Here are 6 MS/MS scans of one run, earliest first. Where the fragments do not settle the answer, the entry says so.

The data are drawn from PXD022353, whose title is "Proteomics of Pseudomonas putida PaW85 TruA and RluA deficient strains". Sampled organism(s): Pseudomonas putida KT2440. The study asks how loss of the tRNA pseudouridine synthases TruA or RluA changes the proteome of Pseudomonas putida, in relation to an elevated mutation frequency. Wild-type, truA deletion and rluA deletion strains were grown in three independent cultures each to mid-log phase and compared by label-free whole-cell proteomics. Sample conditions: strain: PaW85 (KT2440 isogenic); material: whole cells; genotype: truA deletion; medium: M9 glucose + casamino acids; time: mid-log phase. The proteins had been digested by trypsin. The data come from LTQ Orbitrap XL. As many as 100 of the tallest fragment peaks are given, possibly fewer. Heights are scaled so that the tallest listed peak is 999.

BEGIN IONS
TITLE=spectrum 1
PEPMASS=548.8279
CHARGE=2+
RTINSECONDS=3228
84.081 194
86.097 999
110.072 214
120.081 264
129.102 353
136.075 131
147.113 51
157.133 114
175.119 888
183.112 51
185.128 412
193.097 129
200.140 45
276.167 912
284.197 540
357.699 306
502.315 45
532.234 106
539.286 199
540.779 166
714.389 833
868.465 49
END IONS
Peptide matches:
* ALVVPDKAQR (high, 98%)
Calculated mass: 1095.6400 Da
Precursor error: +1.1 ppm
Cleavages seen: 5 of 9
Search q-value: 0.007
Measured neutral mass: 1095.641 Da
Marked peaks:
* 86.10 = imm(L/I)
* 175.12 = y(1)
* 714.39 = y(6)
* 284.20 = b(3)
* 185.13 = b(2)
* 357.70 = y(6)++
* 84.08 = imm(K-NH3)
* 157.13 = a(2)
* 502.32 = y(4)
* 200.14 = internal KA

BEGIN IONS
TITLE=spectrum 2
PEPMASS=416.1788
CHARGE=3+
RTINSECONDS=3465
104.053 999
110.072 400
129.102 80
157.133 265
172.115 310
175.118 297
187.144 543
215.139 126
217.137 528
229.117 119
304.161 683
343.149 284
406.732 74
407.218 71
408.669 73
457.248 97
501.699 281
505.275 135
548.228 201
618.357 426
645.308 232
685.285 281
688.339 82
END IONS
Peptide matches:
* MIDAMHEDER (high, 99%)
Calculated mass: 1245.5118 Da
Precursor error: +2.2 ppm
Cleavages seen: 6 of 9
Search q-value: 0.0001
Measured neutral mass: 1245.515 Da
Marked peaks:
* 104.05 = imm(M)
* 304.16 = y(2)
* 217.14 = a(2)
* 110.07 = imm(H)
* 175.12 = y(1)
* 343.15 = y(5)++
* 501.70 = y(8)++
* 685.29 = y(5)
* 548.23 = y(4)
* 229.12 = internal ID
* 408.67 = y(6)++

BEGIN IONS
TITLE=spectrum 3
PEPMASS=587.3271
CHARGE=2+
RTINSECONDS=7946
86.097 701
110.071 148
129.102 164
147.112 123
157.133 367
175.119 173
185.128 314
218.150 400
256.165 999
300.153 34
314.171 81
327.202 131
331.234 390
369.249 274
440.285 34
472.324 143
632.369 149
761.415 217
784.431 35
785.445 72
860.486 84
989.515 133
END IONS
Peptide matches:
* ALEVEGLVSTR (high, 99%)
Calculated mass: 1172.6401 Da
Precursor error: -0.4 ppm
Cleavages seen: 5 of 10
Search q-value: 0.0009
Measured neutral mass: 1172.640 Da
Marked peaks:
* 86.10 = imm(L/I)
* 157.13 = a(2)
* 185.13 = b(2)
* 761.42 = y(7)
* 175.12 = y(1)
* 632.37 = y(6)
* 989.52 = y(9)
* 860.49 = y(8)
* 314.17 = b(3)
* 300.15 = internal EGL

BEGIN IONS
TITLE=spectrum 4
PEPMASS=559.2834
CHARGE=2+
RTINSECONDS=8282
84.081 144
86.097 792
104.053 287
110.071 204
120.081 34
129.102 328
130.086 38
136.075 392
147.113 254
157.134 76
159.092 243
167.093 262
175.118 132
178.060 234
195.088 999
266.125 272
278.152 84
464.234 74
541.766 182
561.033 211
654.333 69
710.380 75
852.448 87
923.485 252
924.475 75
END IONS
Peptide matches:
* GHAFAGLWMK (high, 99%)
Calculated mass: 1116.5539 Da
Precursor error: -1.5 ppm
Cleavages seen: 5 of 9
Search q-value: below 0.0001
Measured neutral mass: 1116.552 Da
Marked peaks:
* 195.09 = b(2)
* 86.10 = imm(L/I)
* 129.10 = y(1)-H2O
* 104.05 = imm(M)
* 266.13 = b(3)
* 167.09 = a(2)
* 147.11 = y(1)
* 923.49 = y(8)
* 159.09 = imm(W)
* 110.07 = imm(H)
* 84.08 = imm(K-NH3)
* 852.45 = y(7)
* 278.15 = y(2)
* 464.23 = y(3)
* 654.33 = b(7)
* 130.09 = y(1)-NH3
* 120.08 = imm(F)

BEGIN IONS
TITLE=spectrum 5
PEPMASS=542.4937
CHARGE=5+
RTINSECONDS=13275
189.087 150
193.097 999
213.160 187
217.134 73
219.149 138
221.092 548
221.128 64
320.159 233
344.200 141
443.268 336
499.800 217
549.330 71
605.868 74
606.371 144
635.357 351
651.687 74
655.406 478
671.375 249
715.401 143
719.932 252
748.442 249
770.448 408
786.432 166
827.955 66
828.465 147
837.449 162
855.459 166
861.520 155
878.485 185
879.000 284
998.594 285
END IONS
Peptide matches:
* GLGYVFTSQTDTEVIVHLIHHTLK (medium, 80%)
* GLGYVFTSQTDTEVIVHLLHHTLK (very low, 10%)
Measured neutral mass: 2707.432 Da
Marked peaks (best match):
* 655.41 = y(11)++
* 770.45 = y(13)++
* 635.36 = y(5)
* 998.59 = y(8)
* 719.93 = y(12)++
* 748.44 = y(6)
* 320.16 = internal GYV
* 499.80 = y(8)++
* 878.49 = y(15)++
* 861.52 = y(7)
* 605.87 = y(10)++
* 549.33 = y(9)++
* 827.96 = y(14)++

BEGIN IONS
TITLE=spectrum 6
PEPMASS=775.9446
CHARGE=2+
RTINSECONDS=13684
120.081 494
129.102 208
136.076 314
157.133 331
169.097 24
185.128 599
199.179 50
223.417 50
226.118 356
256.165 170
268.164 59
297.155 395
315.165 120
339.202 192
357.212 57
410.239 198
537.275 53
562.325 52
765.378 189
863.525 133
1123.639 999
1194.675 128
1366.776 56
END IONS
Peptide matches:
* IAATAPYYILDLVK (fairly high, 90%)
Calculated mass: 1549.8756 Da
Precursor error: -0.6 ppm
Cleavages seen: 5 of 13
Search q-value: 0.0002
Measured neutral mass: 1549.875 Da
Marked peaks:
* 1123.64 = y(9)
* 185.13 = b(2)
* 157.13 = a(2)
* 136.08 = imm(Y)
* 129.10 = y(1)-H2O
* 410.24 = b(5)-H2O
* 339.20 = b(4)-H2O
* 765.38 = internal PYYILD
* 256.17 = b(3)
* 863.53 = y(7)
* 1194.68 = y(10)
* 315.17 = internal AATA
* 357.21 = b(4)
* 1366.78 = y(12)
* 562.33 = y(9)++
* 169.10 = internal AP